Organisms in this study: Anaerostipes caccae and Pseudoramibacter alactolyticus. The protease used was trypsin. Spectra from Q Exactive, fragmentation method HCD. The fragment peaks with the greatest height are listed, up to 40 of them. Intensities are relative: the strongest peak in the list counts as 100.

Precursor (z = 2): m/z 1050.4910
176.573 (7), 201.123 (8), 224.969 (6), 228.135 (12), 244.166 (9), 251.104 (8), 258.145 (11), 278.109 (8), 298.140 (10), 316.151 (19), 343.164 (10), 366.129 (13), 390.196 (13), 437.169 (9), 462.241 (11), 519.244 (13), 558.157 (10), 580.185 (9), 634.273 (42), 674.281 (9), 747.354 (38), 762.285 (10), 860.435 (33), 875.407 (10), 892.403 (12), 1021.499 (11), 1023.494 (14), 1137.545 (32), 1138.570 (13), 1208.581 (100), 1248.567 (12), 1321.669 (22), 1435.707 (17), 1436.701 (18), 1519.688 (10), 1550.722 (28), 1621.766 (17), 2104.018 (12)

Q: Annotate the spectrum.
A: {"390.196": "y3+", "519.244": "y4+", "634.273": "y5+", "747.354": "y6+", "860.435": "y7+", "1023.494": "y8+", "1137.545": "y9+", "1208.581": "y10+", "1321.669": "y11+", "1435.707": "y12+", "1550.722": "y13+", "1621.766": "y14+", "201.123": "b2+", "316.151": "b3+", "892.403": "b8+", "258.145": "y2-H2O+", "298.140": "b3-H2O+", "762.285": "b7-NH3+", "228.135": "internal-NI", "343.164": "internal-DNI", "366.129": "internal-SDY", "437.169": "internal-SDYA", "1436.701": "y12+ 13C"}

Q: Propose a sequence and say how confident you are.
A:
  ISDYADNIANYIIDENEK, 99%

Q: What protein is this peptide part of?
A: Na/Pi-cotransporter II-like protein (ANACAC_02645, B0MGD4, Anaerostipes caccae), residues 548 to 565.

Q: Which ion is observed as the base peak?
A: The peak at m/z 1208.581 comes from y10+, that is, the last 10 residues (ANYIIDENEK), charge 1+.